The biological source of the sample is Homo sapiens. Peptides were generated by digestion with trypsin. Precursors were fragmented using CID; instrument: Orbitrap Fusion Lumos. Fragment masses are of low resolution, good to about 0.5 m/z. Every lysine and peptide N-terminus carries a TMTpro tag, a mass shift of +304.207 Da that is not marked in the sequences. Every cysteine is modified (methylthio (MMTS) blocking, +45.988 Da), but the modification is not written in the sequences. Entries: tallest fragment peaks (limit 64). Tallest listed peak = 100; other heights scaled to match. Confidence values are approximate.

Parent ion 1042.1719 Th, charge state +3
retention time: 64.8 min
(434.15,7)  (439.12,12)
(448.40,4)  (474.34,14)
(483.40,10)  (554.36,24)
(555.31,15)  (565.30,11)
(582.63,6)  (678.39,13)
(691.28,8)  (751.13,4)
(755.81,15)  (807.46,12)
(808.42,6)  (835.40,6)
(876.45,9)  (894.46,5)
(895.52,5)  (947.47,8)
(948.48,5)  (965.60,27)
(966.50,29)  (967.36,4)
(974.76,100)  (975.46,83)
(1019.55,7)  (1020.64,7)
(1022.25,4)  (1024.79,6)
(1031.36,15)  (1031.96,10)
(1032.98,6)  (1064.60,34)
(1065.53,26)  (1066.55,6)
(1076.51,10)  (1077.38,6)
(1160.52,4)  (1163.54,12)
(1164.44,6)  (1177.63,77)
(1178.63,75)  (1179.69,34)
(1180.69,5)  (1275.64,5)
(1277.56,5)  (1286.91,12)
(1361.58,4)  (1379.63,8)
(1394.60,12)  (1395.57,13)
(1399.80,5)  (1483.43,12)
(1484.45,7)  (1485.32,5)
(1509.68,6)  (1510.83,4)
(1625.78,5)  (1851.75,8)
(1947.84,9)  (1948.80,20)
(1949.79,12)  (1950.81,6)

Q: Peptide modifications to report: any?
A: No, there is none to report.

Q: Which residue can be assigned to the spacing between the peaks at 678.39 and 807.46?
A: A residue mass of 129.04, that of glutamate (E), matches the observed gap of 129.07.

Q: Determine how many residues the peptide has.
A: Number of residues: 27.

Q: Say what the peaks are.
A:
mz,ion
434.15,b1
483.40,b6^2
554.36,y5
565.30,b2
678.39,b3
691.28,y6
755.81,y15^2
807.46,b4
808.42,b4 M+1
835.40,y8
876.45,b5-H2O
894.46,b5
947.47,b6-H2O
948.48,b6-H2O M+1
965.60,b6 or y19-H2O^2
974.76,y19^2
1019.55,y10
1031.36,y20^2
1064.60,b7
1065.53,b7 M+1
1076.51,y11
1077.38,y11 M+1
1163.54,y12
1164.44,y12 M+1
1177.63,b8
1361.58,y14-NH3
1509.68,y15
1510.83,y15 M+1
1947.84,y19

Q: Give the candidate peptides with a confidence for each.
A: EMLESAVLPPEDMSQSGPSGSHPQGPR
Chance of being right: 99%

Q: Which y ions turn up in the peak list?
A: y5, y6, y8, y10, y11, y12, y15, y19 and y20.

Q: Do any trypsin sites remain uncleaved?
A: The peptide contains none.